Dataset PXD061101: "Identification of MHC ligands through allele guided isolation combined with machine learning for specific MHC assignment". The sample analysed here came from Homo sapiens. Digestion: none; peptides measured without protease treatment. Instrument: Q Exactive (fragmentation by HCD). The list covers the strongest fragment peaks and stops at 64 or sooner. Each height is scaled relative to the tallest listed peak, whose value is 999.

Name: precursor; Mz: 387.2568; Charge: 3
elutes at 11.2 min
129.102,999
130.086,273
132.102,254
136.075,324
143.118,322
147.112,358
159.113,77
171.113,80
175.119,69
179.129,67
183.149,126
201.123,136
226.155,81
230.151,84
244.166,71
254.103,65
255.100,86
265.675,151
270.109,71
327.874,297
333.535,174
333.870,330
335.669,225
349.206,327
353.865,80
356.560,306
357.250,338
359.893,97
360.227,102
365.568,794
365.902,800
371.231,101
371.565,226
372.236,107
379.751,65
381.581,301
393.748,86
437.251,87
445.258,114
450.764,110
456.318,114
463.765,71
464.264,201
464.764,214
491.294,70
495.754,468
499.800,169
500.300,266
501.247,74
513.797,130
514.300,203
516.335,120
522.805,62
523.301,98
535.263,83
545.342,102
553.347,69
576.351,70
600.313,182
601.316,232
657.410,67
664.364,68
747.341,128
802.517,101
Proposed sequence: KTKFAKVPLK (99%)
Monoisotopic mass: 1158.7489 Da | Precursor error: -0.3 ppm | Share of listed intensity explained: 25% | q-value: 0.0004 | From protein: Ribosomal biogenesis protein LAS1L (LAS1L, Q9Y4W2) | Residues: 130-139 | Species: Homo sapiens | Precursor neutral mass: 1158.749 Da
Peak identities:
- 129.10: y1-H2O+
- 130.09: y1-NH3+
- 147.11: y1+
- 171.11: b3-NH3++
- 179.13: y3++
- 230.15: b2+
- 357.25: y3+
- 381.58: precursor-NH3+++
- 393.75: b7-NH3++
- 456.32: y4+
- 516.34: y9++
- 576.35: b5+
- 802.52: y7+